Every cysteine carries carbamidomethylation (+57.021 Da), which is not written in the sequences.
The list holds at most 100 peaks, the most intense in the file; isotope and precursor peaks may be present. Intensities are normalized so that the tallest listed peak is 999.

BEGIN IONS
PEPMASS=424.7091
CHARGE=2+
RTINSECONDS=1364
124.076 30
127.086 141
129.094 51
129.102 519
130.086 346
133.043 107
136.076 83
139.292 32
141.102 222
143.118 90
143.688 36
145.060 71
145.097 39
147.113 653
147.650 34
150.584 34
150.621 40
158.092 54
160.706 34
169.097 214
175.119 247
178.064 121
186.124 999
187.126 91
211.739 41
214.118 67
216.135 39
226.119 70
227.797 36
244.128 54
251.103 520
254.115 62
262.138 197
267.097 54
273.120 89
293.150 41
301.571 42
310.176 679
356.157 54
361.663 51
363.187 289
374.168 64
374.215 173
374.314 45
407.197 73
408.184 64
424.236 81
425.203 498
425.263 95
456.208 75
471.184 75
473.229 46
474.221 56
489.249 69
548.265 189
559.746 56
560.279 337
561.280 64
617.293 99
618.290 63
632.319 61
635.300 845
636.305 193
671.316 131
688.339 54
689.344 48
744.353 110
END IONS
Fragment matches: 147.113: y1 | 262.138: y2 | 363.187: y3 | 548.265: y5 | 635.300: y6 | 214.118: b2 | 129.102: y1-H2O | 130.086: y1-NH3 | 244.128: y2-H2O | 473.229: y4-H2O | 474.221: y4-NH3 | 617.293: y6-H2O | 186.124: a2 | 145.060: int. SG | 273.120: int. SGQ | 374.168: int. SGQT | 187.126: a2 13C | 636.305: y6 13C
First choice: NVSGQTDK (95%)
Modifications: none
Molecular formula: C33H57N11O15
Calculated mass: 847.4036 Da
Bond coverage: 5 of 7
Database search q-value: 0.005
Source protein: Centrosomal protein of 170 kDa (CEP170, Q5SW79)
Position in protein: 768-775
Taxon: Homo sapiens
Stretches of unproven order: N1-V2, G4-Q5

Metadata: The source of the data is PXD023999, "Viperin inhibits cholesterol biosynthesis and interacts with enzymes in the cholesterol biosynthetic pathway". Species sampled: Homo sapiens. The sample: strain: HEK293T; material: cells; genotype: 3x-FLAG-viperin overexpression; treatment: anti-FLAG pull-down; extract: anti-FLAG immunoprecipitation. Digestion of the proteins employed trypsin. Acquired on Orbitrap Fusion with HCD.